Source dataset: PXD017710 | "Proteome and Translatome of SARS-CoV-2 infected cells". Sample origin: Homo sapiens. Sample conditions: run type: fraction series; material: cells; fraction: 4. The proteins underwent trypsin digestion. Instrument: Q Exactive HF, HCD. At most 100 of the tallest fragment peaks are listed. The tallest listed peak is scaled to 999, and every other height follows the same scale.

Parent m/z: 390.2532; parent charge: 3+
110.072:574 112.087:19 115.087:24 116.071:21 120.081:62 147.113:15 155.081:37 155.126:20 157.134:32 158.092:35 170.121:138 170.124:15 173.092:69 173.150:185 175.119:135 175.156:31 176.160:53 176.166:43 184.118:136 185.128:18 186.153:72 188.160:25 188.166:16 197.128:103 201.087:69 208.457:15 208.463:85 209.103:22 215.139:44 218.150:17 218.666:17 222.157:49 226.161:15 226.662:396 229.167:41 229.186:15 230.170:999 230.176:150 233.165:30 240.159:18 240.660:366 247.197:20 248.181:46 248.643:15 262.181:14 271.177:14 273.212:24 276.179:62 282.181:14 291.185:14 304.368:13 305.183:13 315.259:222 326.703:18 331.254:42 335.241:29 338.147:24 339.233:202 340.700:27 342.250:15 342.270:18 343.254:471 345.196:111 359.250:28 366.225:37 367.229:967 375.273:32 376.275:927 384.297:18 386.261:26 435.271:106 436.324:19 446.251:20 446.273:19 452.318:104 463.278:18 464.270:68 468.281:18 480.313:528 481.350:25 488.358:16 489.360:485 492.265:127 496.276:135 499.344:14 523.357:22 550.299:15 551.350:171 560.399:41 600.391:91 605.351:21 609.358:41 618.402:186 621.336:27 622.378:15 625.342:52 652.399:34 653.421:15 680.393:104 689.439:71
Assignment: (+229.16)-GPQPALK(+229.16), likely
Peaks accounted for: 376.275 -> y1, 489.360 -> y2, 560.399 -> y3, 609.358 -> b4, 680.393 -> b5, 359.250 -> y1-NH3, 652.399 -> a5, 230.170 -> whole tag